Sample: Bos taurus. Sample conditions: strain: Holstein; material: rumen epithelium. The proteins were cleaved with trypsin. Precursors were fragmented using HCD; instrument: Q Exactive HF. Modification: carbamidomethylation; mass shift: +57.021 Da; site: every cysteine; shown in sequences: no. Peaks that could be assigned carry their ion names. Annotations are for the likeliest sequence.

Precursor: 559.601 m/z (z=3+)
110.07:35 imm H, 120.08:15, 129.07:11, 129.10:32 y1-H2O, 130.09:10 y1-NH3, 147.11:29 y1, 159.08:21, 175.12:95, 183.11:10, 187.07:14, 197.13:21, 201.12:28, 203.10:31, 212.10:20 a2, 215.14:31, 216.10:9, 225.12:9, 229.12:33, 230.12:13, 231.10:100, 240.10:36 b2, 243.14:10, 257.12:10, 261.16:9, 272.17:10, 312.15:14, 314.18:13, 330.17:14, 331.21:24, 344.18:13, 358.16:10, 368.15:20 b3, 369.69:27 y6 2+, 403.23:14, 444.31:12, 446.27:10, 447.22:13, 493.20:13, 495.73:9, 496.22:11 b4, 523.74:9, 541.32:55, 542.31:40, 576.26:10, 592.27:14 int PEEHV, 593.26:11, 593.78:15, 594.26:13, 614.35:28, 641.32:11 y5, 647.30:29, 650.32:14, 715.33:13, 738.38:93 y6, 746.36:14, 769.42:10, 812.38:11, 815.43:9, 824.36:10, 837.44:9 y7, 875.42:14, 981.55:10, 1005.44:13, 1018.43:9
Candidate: [Gln->pyro-Glu]-QQQQESQVPEEHVK
Confidence in the match: 0.99
Modifications: cyclisation to pyroglutamate on the N-terminus | Elemental formula: C70H109N21O27 | Monoisotopic mass: 1675.7802 Da | Matched intensity: 26% | Bond coverage: 7 of 13 | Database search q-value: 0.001 | Organism: Bos taurus | Measured neutral mass: 1675.781 Da
Another precursor seems to contribute: ELEVAEGEGGK, charge 2, m/z 559.27; its peaks: b2 243.14, y3 261.16, y5 447.22, y6 576.26, y7 647.30, y8 746.36